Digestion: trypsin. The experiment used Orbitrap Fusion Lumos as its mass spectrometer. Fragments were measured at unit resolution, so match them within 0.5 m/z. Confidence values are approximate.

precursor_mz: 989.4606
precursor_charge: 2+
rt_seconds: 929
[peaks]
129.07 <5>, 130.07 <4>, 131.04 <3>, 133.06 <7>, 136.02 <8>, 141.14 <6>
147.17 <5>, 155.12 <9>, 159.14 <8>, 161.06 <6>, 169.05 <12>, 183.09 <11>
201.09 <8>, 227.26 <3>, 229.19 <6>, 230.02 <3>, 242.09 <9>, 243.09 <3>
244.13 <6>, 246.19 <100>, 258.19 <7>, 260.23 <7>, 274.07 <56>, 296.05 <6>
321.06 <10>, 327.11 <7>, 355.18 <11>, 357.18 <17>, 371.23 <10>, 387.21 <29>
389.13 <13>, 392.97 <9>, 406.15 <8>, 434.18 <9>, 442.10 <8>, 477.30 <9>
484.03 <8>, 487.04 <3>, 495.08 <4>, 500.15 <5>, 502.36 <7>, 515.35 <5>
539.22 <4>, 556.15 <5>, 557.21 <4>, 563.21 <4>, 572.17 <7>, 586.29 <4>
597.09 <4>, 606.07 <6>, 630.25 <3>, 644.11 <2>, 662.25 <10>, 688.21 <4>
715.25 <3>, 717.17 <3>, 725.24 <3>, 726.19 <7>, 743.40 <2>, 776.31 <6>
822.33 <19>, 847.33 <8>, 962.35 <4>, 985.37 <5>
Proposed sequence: C(cam)LLQDLSYYC(cam)C(cam)LELK
Probability: 0.99
Calculated mass: 1976.9046 Da
Error: +1.0 ppm
Peak assignments:
129.07 y1-H2O
133.06 a1
136.02 Imm-Y
147.17 y1
242.09 y2-H2O
246.19 a2
260.23 y2
274.07 b2
371.23 y3-H2O
387.21 b3
389.13 y3
502.36 y4
515.35 b4
630.25 b5
662.25 y5
715.25 a6
725.24 b6-H2O
743.40 b6
822.33 y6
985.37 y7